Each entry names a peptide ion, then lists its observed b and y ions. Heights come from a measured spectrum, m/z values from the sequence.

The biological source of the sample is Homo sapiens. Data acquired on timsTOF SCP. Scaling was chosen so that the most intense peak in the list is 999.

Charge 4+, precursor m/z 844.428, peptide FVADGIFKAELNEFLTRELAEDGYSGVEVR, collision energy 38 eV
mass=247.14, height=63 [b(2)] | mass=318.18, height=77 [b(3)] | mass=323.68, height=238 [y(6)^2+] | mass=433.21, height=454 [b(4)] | mass=502.30, height=622 [y(4)] | mass=559.32, height=664 [y(5)] |
mass=596.32, height=845 [b(11)^2+] | mass=646.35, height=699 [y(6)] | mass=647.82, height=999 [y(12)^2+] | mass=653.35, height=419 [b(12)^2+] | mass=717.87, height=999 [b(13)^2+] | mass=809.42, height=280 [y(7)] |
mass=840.91, height=761 [y(15)^2+] | mass=866.44, height=391 [y(8)] | mass=970.99, height=782 [y(17)^2+] | mass=976.52, height=140 [b(17)^2+]

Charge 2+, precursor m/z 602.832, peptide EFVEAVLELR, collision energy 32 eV
mass=277.12, height=377 [b(2)] | mass=288.20, height=286 [y(2)] | mass=376.19, height=146 [b(3)] | mass=417.25, height=459 [y(3)] | mass=505.23, height=213 [b(4)] | mass=530.33, height=999 [y(4)] |
mass=576.27, height=196 [b(5)] | mass=629.40, height=472 [y(5)] | mass=675.33, height=274 [b(6)] | mass=700.44, height=841 [y(6)] | mass=788.42, height=63 [b(7)] | mass=829.48, height=796 [y(7)] |
mass=928.55, height=176 [y(8)]

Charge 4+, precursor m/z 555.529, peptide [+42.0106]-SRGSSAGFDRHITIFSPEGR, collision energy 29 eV
mass=343.17, height=70 [b(3)] | mass=361.18, height=423 [y(3)] | mass=458.24, height=999 [y(4)] | mass=517.24, height=206 [b(5)] | mass=532.25, height=342 [b(10)^2+] | mass=545.27, height=262 [y(5)] |
mass=588.27, height=192 [b(6)] | mass=600.78, height=112 [b(11)^2+] | mass=657.32, height=486 [b(12)^2+] | mass=692.34, height=217 [y(6)] | mass=707.84, height=251 [b(13)^2+] | mass=764.39, height=224 [b(14)^2+] |
mass=792.36, height=182 [b(8)] | mass=805.42, height=182 [y(7)] | mass=837.92, height=342 [b(15)^2+] | mass=881.44, height=66 [b(16)^2+] | mass=906.47, height=147 [y(8)] | mass=907.39, height=325 [b(9)] |
mass=1019.55, height=283 [y(9)] | mass=1063.49, height=199 [b(10)]

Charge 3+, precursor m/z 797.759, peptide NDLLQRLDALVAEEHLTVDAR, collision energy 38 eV
mass=246.16, height=445 [y(2)] | mass=343.16, height=143 [b(3)] | mass=361.18, height=381 [y(3)] | mass=406.22, height=362 [y(7)^2+] | mass=456.25, height=441 [b(4)] | mass=460.25, height=332 [y(4)] |
mass=470.75, height=498 [y(8)^2+] | mass=484.76, height=313 [b(8)^2+] | mass=520.28, height=422 [b(9)^2+] | mass=535.27, height=354 [y(9)^2+] | mass=561.30, height=999 [y(5)] | mass=570.79, height=317 [y(10)^2+] |
mass=576.82, height=520 [b(10)^2+] | mass=620.32, height=460 [y(11)^2+] | mass=626.36, height=328 [b(11)^2+] | mass=661.88, height=592 [b(12)^2+] | mass=674.38, height=226 [y(6)] | mass=712.38, height=430 [y(13)^2+] |
mass=811.44, height=151 [y(7)] | mass=826.44, height=328 [y(15)^2+] | mass=859.45, height=618 [b(15)^2+] | mass=915.99, height=309 [b(16)^2+] | mass=940.48, height=241 [y(8)] | mass=966.51, height=234 [b(17)^2+] |
mass=968.52, height=275 [b(8)] | mass=1039.55, height=222 [b(9)] | mass=1069.53, height=79 [y(9)] | mass=1073.56, height=370 [b(19)^2+] | mass=1140.56, height=294 [y(10)] | mass=1152.64, height=162 [b(10)] |
mass=1239.63, height=275 [y(11)] | mass=1251.71, height=68 [b(11)] | mass=1580.83, height=260 [b(14)]

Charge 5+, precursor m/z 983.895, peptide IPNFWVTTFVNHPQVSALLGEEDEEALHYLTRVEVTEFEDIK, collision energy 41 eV
mass=260.20, height=487 [y(2)] | mass=325.19, height=353 [b(3)] | mass=375.22, height=384 [y(3)] | mass=390.69, height=589 [y(6)^2+] | mass=472.26, height=471 [b(4)] | mass=490.75, height=159 [y(8)^2+] |
mass=651.33, height=312 [y(5)] | mass=658.33, height=528 [b(5)] | mass=682.86, height=625 [y(11)^2+] | mass=728.87, height=487 [b(12)^2+] | mass=757.40, height=456 [b(6)] | mass=780.38, height=389 [y(6)] |
mass=789.92, height=425 [y(13)^2+] | mass=841.43, height=599 [b(14)^2+] | mass=858.45, height=261 [b(7)] | mass=871.45, height=318 [y(14)^2+] | mass=881.43, height=584 [y(7)] | mass=890.96, height=149 [b(15)^2+] |
mass=939.98, height=215 [y(15)^2+] | mass=970.00, height=318 [b(17)^2+] | mass=980.49, height=671 [y(8)] | mass=996.53, height=671 [y(16)^2+] | mass=1026.54, height=999 [b(18)^2+] | mass=1032.04, height=435 [y(17)^2+] |
mass=1083.08, height=487 [b(19)^2+] | mass=1096.57, height=338 [y(18)^2+] | mass=1161.09, height=620 [y(19)^2+] | mass=1218.60, height=246 [y(20)^2+] | mass=1283.12, height=164 [y(21)^2+] | mass=1298.15, height=312 [b(23)^2+] |
mass=1319.68, height=481 [b(11)] | mass=1432.70, height=364 [y(24)^2+]